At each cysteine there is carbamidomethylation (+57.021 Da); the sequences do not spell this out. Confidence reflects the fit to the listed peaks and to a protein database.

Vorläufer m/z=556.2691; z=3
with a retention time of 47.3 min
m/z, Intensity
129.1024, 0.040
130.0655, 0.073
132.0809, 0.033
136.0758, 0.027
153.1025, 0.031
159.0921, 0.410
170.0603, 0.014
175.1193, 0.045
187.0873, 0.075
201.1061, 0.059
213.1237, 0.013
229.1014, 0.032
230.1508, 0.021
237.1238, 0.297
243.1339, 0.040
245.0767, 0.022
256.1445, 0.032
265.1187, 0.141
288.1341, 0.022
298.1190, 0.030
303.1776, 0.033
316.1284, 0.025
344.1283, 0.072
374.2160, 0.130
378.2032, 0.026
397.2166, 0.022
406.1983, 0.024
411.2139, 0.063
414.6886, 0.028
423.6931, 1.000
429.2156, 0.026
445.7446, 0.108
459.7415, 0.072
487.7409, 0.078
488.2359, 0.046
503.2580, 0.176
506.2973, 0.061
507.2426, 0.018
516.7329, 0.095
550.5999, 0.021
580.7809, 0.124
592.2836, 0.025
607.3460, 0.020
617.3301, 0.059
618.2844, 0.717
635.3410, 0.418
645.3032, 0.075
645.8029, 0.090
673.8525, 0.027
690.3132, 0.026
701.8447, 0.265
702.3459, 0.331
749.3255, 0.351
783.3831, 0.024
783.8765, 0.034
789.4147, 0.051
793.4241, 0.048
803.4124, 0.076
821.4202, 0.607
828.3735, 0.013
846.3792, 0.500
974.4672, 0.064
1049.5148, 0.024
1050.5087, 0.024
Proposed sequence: KTYLEWPMDEAQR - confident, 99%
Molecular formula: C74H111N19O23S; Error: +2.0 ppm; Intensity explained: 77%; Bonds covered: 10 of 12; Protein match: Toll-like receptor 2 (TLR2, O60603); Organism: Homo sapiens; Precursor neutral mass: 1665.785 Da
Assignments:
y1 175.1193
y2 303.1776
y3 374.2160
y4 503.2580
y5 618.2844
y6 749.3255
y7 846.3792
y7++ 423.6931
y8++ 516.7329
b2 230.1508
b4 506.2973
b5 635.3410
b6 821.4202
b6++ 411.2139
b7++ 459.7415
b8 1049.5148
y7-H2O 828.3735
y7-H2O++ 414.6886
b2-NH3 213.1237
b5-H2O 617.3301
b6-H2O 803.4124
a5 607.3460
a6 793.4241
int. PM-CO 201.1061
int. PM 229.1014
int. TY-CO 237.1238
int. LE 243.1339
int. DE 245.0767
int. TY 265.1187
int. EW-CO 288.1341
int. EW-H2O 298.1190
int. EW 316.1284
int. PMD 344.1283
int. TYL 378.2032
int. YLE 406.1983
int. LEW 429.2156
int. TYLE 507.2426
immonium Y 136.0758
immonium W 159.0921

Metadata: The biological source of the sample is Homo sapiens. Fragmentation by HCD.